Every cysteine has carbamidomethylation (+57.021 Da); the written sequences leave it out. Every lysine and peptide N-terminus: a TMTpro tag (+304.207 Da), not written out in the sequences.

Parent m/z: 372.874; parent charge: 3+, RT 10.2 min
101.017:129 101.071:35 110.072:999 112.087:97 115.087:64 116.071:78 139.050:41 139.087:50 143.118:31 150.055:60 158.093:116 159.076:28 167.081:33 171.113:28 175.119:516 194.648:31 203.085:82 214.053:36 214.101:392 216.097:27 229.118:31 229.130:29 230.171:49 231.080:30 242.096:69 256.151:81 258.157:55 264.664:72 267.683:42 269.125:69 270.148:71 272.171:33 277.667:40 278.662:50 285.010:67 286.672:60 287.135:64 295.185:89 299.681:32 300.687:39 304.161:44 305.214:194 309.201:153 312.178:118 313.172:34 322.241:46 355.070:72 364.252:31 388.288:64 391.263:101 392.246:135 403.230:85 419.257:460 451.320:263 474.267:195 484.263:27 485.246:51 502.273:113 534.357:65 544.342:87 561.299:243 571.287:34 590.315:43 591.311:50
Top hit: NHSAVER (confidence 0.99)
Mods: only the fixed ones; Elemental formula: C40[13C]7H78N14[15N]2O15; Monoisotopic mass: 1115.6008 Da; Matched intensity: 51%; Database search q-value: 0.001; Measured neutral mass: 1115.600 Da; Residues whose order the peaks leave open: none
Peak labels:
175.119: y1
304.161: y2
403.230: y3
474.267: y4
561.299: y5
419.257: b1
278.662: b2²⁺
158.093: y1-NH3
287.135: y2-NH3
270.148: b2-NH3²⁺
313.172: b3-H2O²⁺
391.263: a1
143.118: int AV-CO
159.076: int SA
171.113: int AV
229.118: int VE
110.072: imm H
112.087: imm R-NH3
305.214: whole tag

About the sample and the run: The sample material stems from Arabidopsis thaliana. Conditions of this sample: material: seedlings; medium: MS solid medium. Protease used: trypsin. The mass spectrometer used was Q Exactive HF, with HCD as the fragmentation method.